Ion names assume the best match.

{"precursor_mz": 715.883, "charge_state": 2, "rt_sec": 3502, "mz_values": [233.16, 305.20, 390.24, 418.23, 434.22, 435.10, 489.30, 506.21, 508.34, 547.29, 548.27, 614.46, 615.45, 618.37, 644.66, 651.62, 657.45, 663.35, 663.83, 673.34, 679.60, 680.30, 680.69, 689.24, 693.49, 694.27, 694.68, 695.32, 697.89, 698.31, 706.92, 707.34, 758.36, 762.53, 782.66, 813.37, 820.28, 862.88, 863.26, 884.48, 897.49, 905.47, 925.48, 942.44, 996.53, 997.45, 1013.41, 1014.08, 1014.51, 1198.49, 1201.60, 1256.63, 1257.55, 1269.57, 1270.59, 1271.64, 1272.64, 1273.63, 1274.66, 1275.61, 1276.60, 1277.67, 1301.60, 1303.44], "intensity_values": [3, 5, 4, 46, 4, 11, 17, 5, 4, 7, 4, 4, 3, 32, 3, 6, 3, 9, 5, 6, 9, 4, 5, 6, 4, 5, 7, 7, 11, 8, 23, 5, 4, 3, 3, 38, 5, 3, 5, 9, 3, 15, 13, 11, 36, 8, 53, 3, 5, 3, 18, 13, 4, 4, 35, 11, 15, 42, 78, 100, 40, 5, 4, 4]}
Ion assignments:
  435.10 y(3) +PYR
  506.21 y(4) +A
  813.37 y(7) +SGY
  942.44 y(8) +E
  1013.41 y(9) +A
  418.23 b(1) +[+304.2071]-L
  489.30 b(2) +A
  618.37 b(3) +E
  762.53 b(5) +SG
  925.48 b(6) +Y
  996.53 b(7) +A
  1256.63 b(9) +PY
  390.24 a(1)
  897.49 a(6)
  706.92 precursor-H2O++
  997.45 b(7) isotope
  1257.55 b(9) isotope
ID: [+304.2071]-LAESGYAPYR
Probability correct: 99%
Modifications: a TMTpro tag on the N-terminus
Molecular formula: C59[13C]7H100N14[15N]2O19
Calculated monoisotopic mass: 1429.7526 Da
From protein: 4-alpha-glucanotransferase (KY5_2788c, A0A291Q8G0)
Residues: 429-438
Measured neutral mass: 1429.751 Da

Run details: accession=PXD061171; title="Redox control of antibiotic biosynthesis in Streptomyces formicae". organism=Streptomyces formicae. The sample: material: whole-cell biomass; medium: SFM agar; time: 5 days growth. The peptides result from digestion with trypsin. Mass spectrometer: Orbitrap Eclipse. Fragmentation method: CID. Fragments were measured at unit resolution, so match them within 0.5 m/z.